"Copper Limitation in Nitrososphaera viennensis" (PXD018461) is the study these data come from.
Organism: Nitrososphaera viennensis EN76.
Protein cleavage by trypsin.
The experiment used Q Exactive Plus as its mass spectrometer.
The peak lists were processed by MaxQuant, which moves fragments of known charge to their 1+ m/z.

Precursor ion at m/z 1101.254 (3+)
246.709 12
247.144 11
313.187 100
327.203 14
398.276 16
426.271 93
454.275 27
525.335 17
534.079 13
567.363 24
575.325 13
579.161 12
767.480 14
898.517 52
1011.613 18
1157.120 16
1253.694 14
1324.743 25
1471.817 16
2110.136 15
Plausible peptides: {"VVNLVAAEGHPPEVMSLSFANQLMSILHVAK": "very likely, 90%"}
Modified residues: none; Bond coverage: 11 of 30; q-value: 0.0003; Protein match: Adenosylhomocysteinase (ahcY, A0A060HMX6); Taxon: Nitrososphaera viennensis; Precursor neutral mass: 3300.740 Da
Fragment ions:
313.187 → b3
327.203 → VNL internal
398.276 → a4
426.271 → b4
454.275 → y4
525.335 → b5
567.363 → y5
767.480 → y7
898.517 → y8
1011.613 → y9
1253.694 → y11
1324.743 → y12
1471.817 → y13